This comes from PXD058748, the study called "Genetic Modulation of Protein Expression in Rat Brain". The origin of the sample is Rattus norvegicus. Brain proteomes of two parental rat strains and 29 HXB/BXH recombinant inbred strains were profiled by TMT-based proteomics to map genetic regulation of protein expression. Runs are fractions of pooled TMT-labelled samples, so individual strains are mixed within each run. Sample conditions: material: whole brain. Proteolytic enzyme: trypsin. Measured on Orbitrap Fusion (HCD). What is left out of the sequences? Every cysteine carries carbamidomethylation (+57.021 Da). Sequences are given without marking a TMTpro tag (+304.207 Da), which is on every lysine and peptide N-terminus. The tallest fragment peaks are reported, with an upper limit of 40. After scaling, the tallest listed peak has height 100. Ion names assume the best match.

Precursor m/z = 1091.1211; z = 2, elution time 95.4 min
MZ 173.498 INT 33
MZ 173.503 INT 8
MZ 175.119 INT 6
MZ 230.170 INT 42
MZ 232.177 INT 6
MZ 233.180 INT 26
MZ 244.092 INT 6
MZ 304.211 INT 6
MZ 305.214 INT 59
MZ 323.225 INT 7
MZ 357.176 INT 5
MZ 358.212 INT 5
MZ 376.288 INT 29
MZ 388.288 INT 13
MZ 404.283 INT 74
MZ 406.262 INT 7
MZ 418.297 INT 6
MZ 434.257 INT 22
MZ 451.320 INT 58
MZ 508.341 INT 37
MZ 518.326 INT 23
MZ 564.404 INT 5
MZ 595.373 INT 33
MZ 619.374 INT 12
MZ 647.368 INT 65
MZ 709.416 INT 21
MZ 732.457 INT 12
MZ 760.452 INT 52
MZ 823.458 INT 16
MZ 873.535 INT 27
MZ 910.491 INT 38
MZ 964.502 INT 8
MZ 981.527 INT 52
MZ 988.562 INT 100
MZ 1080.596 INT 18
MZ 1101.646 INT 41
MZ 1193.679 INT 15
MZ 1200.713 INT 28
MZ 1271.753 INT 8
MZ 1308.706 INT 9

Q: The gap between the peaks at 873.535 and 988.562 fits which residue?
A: The spacing comes out at 115.027. That corresponds to aspartate (D), residue mass 115.027.

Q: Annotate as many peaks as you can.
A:
- 451.320: y1 +K
- 508.341: y2 +G
- 595.373: y3 +S
- 709.416: y4 +N
- 823.458: y5 +N
- 910.491: y6 +S
- 981.527: y7 +A
- 1080.596: y8 +V
- 1193.679: y9 +L
- 1308.706: y10 +D
- 404.283: b1 +V
- 518.326: b2 +N
- 647.368: b3 +E
- 760.452: b4 +L
- 873.535: b5 +L
- 988.562: b6 +D
- 1101.646: b7 +L
- 1200.713: b8 +V
- 1271.753: b9 +A
- 964.502: y7-17
- 376.288: a1
- 619.374: a3
- 732.457: a4
- 244.092: internal-NE
- 357.176: internal-NEL
- 305.214: cleaved tag

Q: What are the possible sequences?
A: VNELLDLVASNNSGK
Confidence: firm
Other candidates: none close